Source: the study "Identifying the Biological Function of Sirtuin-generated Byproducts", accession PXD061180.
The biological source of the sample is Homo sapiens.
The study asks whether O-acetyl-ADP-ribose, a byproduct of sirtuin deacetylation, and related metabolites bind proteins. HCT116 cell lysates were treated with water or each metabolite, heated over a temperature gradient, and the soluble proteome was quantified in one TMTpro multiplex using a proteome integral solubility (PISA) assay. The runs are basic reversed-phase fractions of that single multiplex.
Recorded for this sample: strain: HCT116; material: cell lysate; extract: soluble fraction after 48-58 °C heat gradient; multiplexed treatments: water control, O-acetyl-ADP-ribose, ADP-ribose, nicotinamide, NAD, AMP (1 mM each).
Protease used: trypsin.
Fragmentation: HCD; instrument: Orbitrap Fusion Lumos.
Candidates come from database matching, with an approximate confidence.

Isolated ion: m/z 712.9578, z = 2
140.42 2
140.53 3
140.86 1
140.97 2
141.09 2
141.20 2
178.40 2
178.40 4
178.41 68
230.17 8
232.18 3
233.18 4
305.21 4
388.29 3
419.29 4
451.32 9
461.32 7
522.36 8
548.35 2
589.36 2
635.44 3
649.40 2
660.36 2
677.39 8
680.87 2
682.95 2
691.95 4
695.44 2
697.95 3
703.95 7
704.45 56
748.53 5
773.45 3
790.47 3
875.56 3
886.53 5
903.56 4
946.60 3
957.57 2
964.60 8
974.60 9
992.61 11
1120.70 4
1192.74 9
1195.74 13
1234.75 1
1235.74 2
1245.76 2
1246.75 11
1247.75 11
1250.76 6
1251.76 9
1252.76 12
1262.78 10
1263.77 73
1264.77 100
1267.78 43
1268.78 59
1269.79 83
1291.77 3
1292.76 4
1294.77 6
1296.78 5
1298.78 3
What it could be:
1. (+304.21)-RSELIAK(+304.21) (secure)
Modified residues: a TMTpro tag on the N-terminus and a TMTpro tag on K7; Theoretical neutral mass: 1423.9008 Da; Precursor error: +0.2 ppm; Cleavages seen: 6 of 6; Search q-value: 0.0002; Observed mass: 1423.901 Da; Order not shown by the fragments: none
Fragment assignments:
451.32 → y1
522.36 → y2
635.44 → y3
748.53 → y4
964.60 → y6
461.32 → b1
548.35 → b2
677.39 → b3
790.47 → b4
903.56 → b5
974.60 → b6
946.60 → y6-H2O
660.36 → b3-NH3
773.45 → b4-NH3
886.53 → b5-NH3
957.57 → b6-NH3
649.40 → a3
875.56 → a5
703.95 → precursor-H2O++
704.45 → precursor-NH3++
305.21 → intact tag